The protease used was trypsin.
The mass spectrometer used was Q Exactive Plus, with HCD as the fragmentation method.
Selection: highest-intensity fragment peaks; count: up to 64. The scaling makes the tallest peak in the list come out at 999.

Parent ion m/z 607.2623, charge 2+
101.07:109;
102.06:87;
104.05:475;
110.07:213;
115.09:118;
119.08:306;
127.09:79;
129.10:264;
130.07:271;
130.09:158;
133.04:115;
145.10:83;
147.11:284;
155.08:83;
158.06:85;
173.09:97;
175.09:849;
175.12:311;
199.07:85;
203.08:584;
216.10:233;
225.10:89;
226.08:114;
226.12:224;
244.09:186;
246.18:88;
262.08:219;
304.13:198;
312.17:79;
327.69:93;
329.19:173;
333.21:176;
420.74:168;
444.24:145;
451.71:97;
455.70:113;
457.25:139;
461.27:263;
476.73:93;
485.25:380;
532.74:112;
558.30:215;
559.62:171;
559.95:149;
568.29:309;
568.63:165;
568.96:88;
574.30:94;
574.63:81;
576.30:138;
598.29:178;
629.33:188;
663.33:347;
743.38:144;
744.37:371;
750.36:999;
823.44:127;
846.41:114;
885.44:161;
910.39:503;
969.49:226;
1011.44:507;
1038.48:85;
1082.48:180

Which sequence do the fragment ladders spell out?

The precursor is at m/z 607.2623, its charge is 2+, and its neutral mass is 1212.510 Da.

With water plus a proton (19.018) as the starting point, the y ladder from the C-terminus reads:
y1 147.11: +128.09 = K
y2 246.18: +99.07 = V
y3 333.21: +87.03 = S
y4 461.27: +128.06 = Q
y5 576.30: +115.03 = D
y6 663.33: +87.03 = S
y7 750.36: +87.03 = S
y8 910.39: +160.03 = C(+57.02)
y9 1011.44: +101.05 = T
y10 1082.48: +71.04 = A
From the final y ion to the full peptide (MH+): 131.04 = M

b series, reading in from the N-terminus, initial value a proton (1.007):
b2 203.08: +202.07 = a gap consistent with A + M, or D + S
b3 304.13: +101.05 = T

The assignment is MATC[Carbamidomethyl]SSDQSVK, and calculation gives its mass as 1212.511 Da.

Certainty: 99%
Labelled peaks:
| m/z | ion |
|---|---|
| 101.07 | imm Q |
| 104.05 | imm M |
| 129.10 | y1-H2O+ |
| 130.09 | y1-NH3+ |
| 133.04 | imm C(cam) |
| 145.10 | AT-CO internal |
| 147.11 | y1+ |
| 155.08 | AT-H2O internal |
| 173.09 | AT internal |
| 175.09 | a2+ |
| 203.08 | b2+ |
| 216.10 | QS internal |
| 246.18 | y2+ |
| 262.08 | TC[Carbamidomethyl] internal |
| 304.13 | b3+ |
| 333.21 | y3+ |
| 444.24 | y4-NH3+ |
| 455.70 | y8++ |
| 461.27 | y4+ |
| 532.74 | y10-H2O++ |
| 576.30 | y5+ |
| 663.33 | y6+ |
| 750.36 | y7+ |
| 910.39 | y8+ |
| 1011.44 | y9+ |
| 1082.48 | y10+ |
Another precursor seems to contribute: NEPQNATGAPGR/2 at m/z 606.29, with y1+ 175.12, b2+ 244.09, y3+ 329.19, y5+ 457.25, y7+ 629.33, y8+ 743.38